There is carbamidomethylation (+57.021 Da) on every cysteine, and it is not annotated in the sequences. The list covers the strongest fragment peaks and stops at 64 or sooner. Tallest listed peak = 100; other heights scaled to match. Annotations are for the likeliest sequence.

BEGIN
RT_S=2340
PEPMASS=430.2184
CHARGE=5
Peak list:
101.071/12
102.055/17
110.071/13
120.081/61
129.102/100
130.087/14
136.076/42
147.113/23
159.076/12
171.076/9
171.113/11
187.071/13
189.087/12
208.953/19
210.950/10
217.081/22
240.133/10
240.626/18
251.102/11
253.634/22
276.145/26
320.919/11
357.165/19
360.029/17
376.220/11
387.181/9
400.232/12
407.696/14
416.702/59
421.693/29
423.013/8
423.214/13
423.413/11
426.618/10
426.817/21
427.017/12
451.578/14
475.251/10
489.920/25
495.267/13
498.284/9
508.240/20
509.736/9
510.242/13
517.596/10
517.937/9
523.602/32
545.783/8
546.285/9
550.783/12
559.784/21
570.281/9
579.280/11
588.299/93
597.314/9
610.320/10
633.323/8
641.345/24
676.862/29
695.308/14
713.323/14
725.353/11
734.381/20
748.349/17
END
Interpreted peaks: 147.113 y1 +K, 376.220 y3 +TQ, 610.320 y5 +YA, 725.353 y6 +D, 641.345 y11^2+, 676.862 y12^2+ +A, 451.578 y12^3+, 734.381 y13^2+ +D, 489.920 y13^3+, 523.602 y14^3+ +T, 508.240 b4, 579.280 b5 +A, 129.102 y1-H2O, 130.087 y1-NH3, 597.314 y10-NH3^2+, 426.618 parent-H2O^5+, 426.817 parent-NH3^5+, 101.071 imm Q, 136.076 imm Y, 427.017 parent-NH3^5+ isotope
Potential peptides:
#1 TKDYATDAAQKTKDYATQK, probability 99%
Mods: none
Molecular formula: C92H147N25O34
Calculated monoisotopic mass: 2146.0542 Da
Mass error: +0.6 ppm
Share of listed intensity explained: 37%
Order not shown by the fragments: T1-Y4, A9-K13, Y15-A16, T17-Q18
Another precursor seems to contribute: LGELKDSAADAAK, 3+, precursor 430.23. Ions: 171.113 b2, 475.251 y5, 546.285 y6, 633.323 y7, 748.349 y8

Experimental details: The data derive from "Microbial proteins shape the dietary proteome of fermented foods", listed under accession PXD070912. Conditions of this sample: material: tempeh; extract: SDS lysate, S-Trap tryptic peptides. Protein cleavage by trypsin. The mass spectrometer used was Orbitrap Exploris 480, with HCD as the fragmentation method.